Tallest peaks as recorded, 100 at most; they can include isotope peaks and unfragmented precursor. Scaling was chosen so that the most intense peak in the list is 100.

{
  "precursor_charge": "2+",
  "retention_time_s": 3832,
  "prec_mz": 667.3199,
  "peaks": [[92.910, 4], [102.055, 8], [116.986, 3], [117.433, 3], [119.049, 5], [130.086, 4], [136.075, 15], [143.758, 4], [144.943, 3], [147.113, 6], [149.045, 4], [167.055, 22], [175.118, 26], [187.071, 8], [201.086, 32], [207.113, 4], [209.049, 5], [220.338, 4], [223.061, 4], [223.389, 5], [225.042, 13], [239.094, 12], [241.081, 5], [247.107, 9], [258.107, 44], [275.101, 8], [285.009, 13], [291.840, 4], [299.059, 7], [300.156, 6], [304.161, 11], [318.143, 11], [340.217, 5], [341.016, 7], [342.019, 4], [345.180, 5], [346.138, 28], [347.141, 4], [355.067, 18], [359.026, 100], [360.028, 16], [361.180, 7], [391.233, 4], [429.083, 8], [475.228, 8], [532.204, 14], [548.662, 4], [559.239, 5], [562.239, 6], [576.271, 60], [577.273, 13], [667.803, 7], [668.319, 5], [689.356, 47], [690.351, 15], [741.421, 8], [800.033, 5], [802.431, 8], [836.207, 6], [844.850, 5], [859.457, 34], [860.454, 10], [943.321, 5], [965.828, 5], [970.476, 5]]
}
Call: (-17.03)-QYAEGLITNGER
Assignment confidence: very high, 99%
Next best: n/a
Chemical formula: C57H88N16O21
Calculated monoisotopic mass: 1332.6310 Da
Share of listed intensity explained: 53%
Order not fixed by the main ion series: Q1-Y2
Labelled peaks: 175.118 y1, 304.161 y2, 361.180 y3, 475.228 y4, 576.271 y5, 689.356 y6, 345.180 y6++, 802.431 y7, 859.457 y8, 275.101 b2, 346.138 b3, 532.204 b5, 559.239 y5-NH3, 247.107 a2, 318.143 a3, 187.071 EG internal, 201.086 AE internal, 258.107 AEG internal, 300.156 EGL internal, 102.055 E immonium, 136.075 Y immonium, 347.141 b3 M+1, 577.273 y5 M+1, 860.454 y8 M+1

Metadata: organism=Nitrospira moscoviensis. Recorded for this sample: run type: fraction series; strain: M-1; genome: NZ_CP011801.1; material: cells; medium: NOB mineral salts medium with nitrite; setting: membrane bioreactor, steady state; extract: soluble protein fraction, high pH reversed-phase fractionated; fraction: high pH fraction 2. Cleaved with trypsin. Note that the instrument was Q Exactive.